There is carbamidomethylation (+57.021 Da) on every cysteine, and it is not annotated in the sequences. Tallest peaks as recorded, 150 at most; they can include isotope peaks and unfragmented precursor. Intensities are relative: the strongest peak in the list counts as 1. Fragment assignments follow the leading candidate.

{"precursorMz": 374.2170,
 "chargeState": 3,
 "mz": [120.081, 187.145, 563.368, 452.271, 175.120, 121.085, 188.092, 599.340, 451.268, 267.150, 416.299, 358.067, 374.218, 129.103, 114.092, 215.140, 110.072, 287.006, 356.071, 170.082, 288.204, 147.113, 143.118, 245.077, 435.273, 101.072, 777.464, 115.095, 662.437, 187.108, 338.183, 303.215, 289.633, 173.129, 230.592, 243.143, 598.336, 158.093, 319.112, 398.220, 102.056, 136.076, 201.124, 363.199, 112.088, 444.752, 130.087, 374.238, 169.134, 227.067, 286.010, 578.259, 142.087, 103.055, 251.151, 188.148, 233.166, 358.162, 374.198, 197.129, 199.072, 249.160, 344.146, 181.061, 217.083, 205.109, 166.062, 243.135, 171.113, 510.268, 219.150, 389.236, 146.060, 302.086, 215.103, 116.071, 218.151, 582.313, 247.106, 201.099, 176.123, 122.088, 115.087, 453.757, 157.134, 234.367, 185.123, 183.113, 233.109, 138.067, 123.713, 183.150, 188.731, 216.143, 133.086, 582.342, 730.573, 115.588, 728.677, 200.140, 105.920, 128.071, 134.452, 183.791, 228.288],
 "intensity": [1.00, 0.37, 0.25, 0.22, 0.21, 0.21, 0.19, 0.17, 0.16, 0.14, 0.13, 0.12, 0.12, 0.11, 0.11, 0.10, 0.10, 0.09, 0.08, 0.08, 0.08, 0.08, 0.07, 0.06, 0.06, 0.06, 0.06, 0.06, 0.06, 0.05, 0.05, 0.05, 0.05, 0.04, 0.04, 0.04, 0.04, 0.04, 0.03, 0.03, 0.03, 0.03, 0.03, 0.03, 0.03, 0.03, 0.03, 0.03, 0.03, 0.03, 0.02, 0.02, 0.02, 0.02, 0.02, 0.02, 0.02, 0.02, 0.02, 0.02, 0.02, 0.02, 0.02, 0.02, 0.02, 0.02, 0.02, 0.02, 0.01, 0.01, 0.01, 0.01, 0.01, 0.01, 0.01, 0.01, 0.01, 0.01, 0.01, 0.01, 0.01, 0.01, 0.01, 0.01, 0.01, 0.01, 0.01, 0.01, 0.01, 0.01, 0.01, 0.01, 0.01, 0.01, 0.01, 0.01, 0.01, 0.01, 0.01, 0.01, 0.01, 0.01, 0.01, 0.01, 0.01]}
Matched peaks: y1 at 147.113; y2 at 303.215; y3 at 416.299; y4 at 563.368; y5 at 662.437; y6 at 777.464; y6^2 at 389.236; y7^2 at 453.757; b2 at 215.140; y1-18 at 129.103; y1-17 at 130.087; y3-17^2 at 200.140; y7-18^2 at 444.752; b2-18 at 197.129; a2 at 187.145; p^3 at 374.218; internal DV-28 at 187.108; internal DV at 215.103; internal ED-28 at 217.083; internal ED-18 at 227.067; internal LE at 243.135; internal ED at 245.077; internal EDV at 344.146; internal LED at 358.162; imm E at 102.056; imm R-17 at 112.088; imm F at 120.081; imm F isotope at 121.085; imm F 2nd isotope at 122.088; a2 isotope at 188.148; b2 isotope at 216.143
Best hit: TLEDVFLRK, near certain
Modifications: none
Theoretical neutral mass: 1119.6288 Da
Matched intensity: 50%
Bond coverage: 7 of 8
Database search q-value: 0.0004
Protein match: Small ribosomal subunit protein uS3m (Mrps24, Q9CQV5)
Observed mass: 1119.629 Da

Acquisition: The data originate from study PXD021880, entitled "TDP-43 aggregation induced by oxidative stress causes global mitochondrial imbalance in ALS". The sample was obtained from Mus musculus. Tryptic digests of cells analysed on EASY-nLC 1000 coupled to Q Exactive HF, positive nanoESI, data-dependent top-20 HCD, MS1 120000 resolution, m/z 300-1800; searched with MaxQuant/Andromeda. Proteins were proteolysed with trypsin. Data acquired on Q Exactive HF. Multiply charged fragments may be listed at their singly charged m/z, since the data were charge-deconvoluted.